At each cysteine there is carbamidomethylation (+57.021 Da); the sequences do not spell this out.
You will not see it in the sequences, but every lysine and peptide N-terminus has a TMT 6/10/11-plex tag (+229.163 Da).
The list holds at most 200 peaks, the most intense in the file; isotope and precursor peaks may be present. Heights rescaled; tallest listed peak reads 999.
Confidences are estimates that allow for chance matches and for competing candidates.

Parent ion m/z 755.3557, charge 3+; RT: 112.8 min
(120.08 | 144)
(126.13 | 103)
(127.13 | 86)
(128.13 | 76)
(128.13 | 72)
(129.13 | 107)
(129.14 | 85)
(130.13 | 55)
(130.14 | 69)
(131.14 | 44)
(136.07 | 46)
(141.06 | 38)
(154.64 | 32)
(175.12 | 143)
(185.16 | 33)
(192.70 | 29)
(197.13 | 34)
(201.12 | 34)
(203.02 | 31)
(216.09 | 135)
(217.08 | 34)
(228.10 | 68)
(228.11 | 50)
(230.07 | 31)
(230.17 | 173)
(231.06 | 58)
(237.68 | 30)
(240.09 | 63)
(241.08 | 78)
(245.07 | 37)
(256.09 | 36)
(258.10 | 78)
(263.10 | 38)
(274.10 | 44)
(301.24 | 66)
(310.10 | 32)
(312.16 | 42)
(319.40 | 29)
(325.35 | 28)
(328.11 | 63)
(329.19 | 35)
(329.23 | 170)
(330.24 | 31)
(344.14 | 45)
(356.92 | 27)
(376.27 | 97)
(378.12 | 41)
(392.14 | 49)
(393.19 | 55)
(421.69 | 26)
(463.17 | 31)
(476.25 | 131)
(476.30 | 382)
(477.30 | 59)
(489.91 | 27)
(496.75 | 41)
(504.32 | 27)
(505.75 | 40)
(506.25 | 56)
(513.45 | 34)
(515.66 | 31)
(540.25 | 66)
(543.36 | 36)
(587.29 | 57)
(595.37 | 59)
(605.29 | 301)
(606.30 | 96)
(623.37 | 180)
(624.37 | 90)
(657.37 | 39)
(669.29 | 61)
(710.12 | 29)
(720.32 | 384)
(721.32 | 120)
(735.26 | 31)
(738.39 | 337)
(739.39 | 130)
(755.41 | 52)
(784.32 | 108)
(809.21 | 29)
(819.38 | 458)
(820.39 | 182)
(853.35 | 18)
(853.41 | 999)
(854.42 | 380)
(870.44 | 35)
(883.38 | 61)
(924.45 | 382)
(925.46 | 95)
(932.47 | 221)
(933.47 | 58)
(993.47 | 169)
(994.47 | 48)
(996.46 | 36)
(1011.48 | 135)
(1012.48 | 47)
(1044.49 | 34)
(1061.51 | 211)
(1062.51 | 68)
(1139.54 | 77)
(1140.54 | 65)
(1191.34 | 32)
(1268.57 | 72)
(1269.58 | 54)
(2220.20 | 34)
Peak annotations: y1 +R (175.12) | y3 +AM[Oxidation] (393.19) | y4 +F (540.25) | y5 +E (669.29) | y6 +D (784.32) | y7 +V (883.38) | y8 +I (996.46) | b1 +V (329.23) | b2 +F (476.30) | b3 +F (623.37) | b4 +D (738.39) | b5 +D (853.41) | b6 +A (924.45) | b7 +S (1011.48) | b8 +Q (1139.54) | b9 +E (1268.57) | y3-CH4SO (329.19) | y4-CH4SO (476.25) | y5-CH4SO (605.29) | y6-CH4SO (720.32) | y7-CH4SO (819.38) | y8-CH4SO (932.47) | y9-CH4SO (1061.51) | b7-H2O (993.47) | a1 (301.24) | a3 (595.37) | SQ internal (216.09) | DE-CO internal (217.08) | DD internal (231.06) | QE-H2O internal (240.09) | DE internal (245.07) | DAS-H2O internal (256.09) | QE internal (258.10) | FD internal (263.10) | DAS internal (274.10) | VDE internal (344.14) | FDD internal (378.12) | DEF internal (392.14) | DEFA internal (463.17) | Imm-F (120.08) | intact tag (230.17) | reporter (126.13) | reporter (127.13) | reporter (128.13) | reporter (128.13) | reporter (129.13) | reporter (129.14) | reporter (130.13) | reporter (130.14) | reporter (131.14) | b1 M+1 (330.24) | b2 M+1 (477.30) | y5-CH4SO M+1 (606.30) | b3 M+1 (624.37) | y6-CH4SO M+1 (721.32) | b4 M+1 (739.39) | y7-CH4SO M+1 (820.39) | b5 M+1 (854.42) | b6 M+1 (925.46) | y8-CH4SO M+1 (933.47) | b7-H2O M+1 (994.47) | b7 M+1 (1012.48) | y9-CH4SO M+1 (1062.51) | b8 M+1 (1140.54) | b9 M+1 (1269.58)
Best candidate: VFFDDASQEIVDEFAM[Oxidation]R
Confidence: very high
Alternatives: none
Chemical formula: C98[13C]4H151N22[15N]O33S | Theoretical neutral mass: 2263.0670 Da | Precursor mass error: -9.6 ppm | Protein's organism: Mus musculus | Observed mass: 2263.045 Da

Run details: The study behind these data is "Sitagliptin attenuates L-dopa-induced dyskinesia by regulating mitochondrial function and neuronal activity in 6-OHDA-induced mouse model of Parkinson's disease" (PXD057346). Material from Mus musculus was analysed. Sample conditions: run type: fraction series; material: striatum; mixed conditions: vehicle + L-dopa and sitagliptin + L-dopa; fraction: fraction 11. The proteins were cleaved with trypsin. How were the spectra acquired? On Orbitrap Exploris 240, using HCD.